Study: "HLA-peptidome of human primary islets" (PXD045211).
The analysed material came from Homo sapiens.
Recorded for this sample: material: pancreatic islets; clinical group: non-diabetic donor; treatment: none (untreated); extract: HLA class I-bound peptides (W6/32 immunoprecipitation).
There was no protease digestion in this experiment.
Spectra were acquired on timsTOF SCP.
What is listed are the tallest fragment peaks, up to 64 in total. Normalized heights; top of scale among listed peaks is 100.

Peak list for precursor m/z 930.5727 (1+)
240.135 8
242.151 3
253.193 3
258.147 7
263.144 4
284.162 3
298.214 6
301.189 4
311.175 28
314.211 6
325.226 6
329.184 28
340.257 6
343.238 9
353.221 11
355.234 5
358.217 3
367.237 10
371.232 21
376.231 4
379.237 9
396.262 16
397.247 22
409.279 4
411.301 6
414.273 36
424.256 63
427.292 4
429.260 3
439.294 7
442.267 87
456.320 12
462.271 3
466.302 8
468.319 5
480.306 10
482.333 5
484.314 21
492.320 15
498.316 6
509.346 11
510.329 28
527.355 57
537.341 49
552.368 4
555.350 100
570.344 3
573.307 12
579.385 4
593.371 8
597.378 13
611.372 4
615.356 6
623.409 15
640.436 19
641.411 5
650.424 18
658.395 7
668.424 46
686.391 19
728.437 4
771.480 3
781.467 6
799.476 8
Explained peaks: y2 +MI (263.144), y3 +L (376.231), b3 +ALG (242.151), b4 +S (329.184), b5 +L (442.267), b6 +I (555.350), b7 +L (668.424), b8 +M (799.476), y3-H2O (358.217), y7-H2O (728.437), b4-H2O (311.175), b5-H2O (424.256), b6-H2O (537.341), b7-H2O (650.424), b8-H2O (781.467), a4 (301.189), a5 (414.273), a6 (527.355), a7 (640.436), a8 (771.480), int. LGS-H2O (240.135), int. LGS (258.147), int. SLI (314.211), int. LIL (340.257), int. LGSL (371.232), int. SLIL (427.292)
Potential peptides:
- ALGSLILMI, probability 95%
Mods: none | Calculated mass: 929.5620 Da | Bonds covered: 6 of 8 | Organism: Homo sapiens | Order not shown by the fragments: A1-G3